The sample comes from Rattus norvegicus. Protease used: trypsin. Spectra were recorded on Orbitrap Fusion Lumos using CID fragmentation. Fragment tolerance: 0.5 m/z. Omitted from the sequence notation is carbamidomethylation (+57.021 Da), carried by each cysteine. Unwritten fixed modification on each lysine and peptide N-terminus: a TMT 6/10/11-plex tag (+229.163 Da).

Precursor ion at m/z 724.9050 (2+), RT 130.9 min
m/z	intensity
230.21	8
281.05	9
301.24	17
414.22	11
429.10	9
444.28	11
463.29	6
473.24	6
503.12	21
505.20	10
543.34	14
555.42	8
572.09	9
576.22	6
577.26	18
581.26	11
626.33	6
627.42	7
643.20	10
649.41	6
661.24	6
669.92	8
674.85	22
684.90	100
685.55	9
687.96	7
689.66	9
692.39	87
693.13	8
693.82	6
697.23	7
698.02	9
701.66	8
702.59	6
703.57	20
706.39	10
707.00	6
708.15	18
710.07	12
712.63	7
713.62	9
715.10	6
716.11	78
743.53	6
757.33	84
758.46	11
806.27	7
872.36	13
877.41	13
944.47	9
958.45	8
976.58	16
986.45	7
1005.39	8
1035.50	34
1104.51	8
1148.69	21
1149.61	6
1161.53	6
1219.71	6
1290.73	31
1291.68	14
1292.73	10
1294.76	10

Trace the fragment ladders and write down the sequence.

The precursor m/z of 724.9050 at charge 2+ translates to a neutral mass of 1447.795 Da.

y-ion series, C-terminus onward, starting at 19.018 (water plus a proton):
y ion 473.24: +454.22 = a mass that would fit K(+229.16) + P
y ion 572.09: +98.85 = V
y ion 643.20: +71.11 = A
y ion 757.33: +114.13 = N
y ion 872.36: +115.03 = D
y ion 1035.50: +163.14 = Y
y ion 1148.69: +113.19 = L/I
The gap from the last y ion to the whole peptide (MH+) is 300.11, which corresponds to A with the terminal +229.16

b series, N-terminal end first, starting from the mass of a proton (1.007):
b1 301.24: +300.23 = A with the terminal +229.16
b2 414.22: +112.98 = L/I
b3 577.26: +163.04 = Y
b4 692.39: +115.13 = D
b5 806.27: +113.88 = N
b6 877.41: +71.14 = A
b7 976.58: +99.17 = V
b8 1104.51: +127.93 = Q
b9 1161.53: +57.02 = G
From: last b ion; to: whole peptide (MH+ - H2O); difference: 269.26 = a mass that would fit L/I + R

From these steps alone: ALYDNAVQG<gap 269.26>. Mass does not tell L from I, so L stands for either.

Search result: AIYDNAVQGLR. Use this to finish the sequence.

- LR: calculated 269.185, observed 269.26
Whole peptide: calculated 1447.799 Da, measured 1447.795.

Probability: 99%
Interpreted peaks: 473.24: y4, 572.09: y5, 643.20: y6, 757.33: y7, 872.36: y8, 1035.50: y9, 1148.69: y10, 301.24: b1, 414.22: b2, 577.26: b3, 692.39: b4, 806.27: b5, 877.41: b6, 976.58: b7, 1104.51: b8, 1161.53: b9, 626.33: y6-NH3, 958.45: b7-H2O, 716.11: prec-H2O++, 758.46: y7 isotope, 1149.61: y10 isotope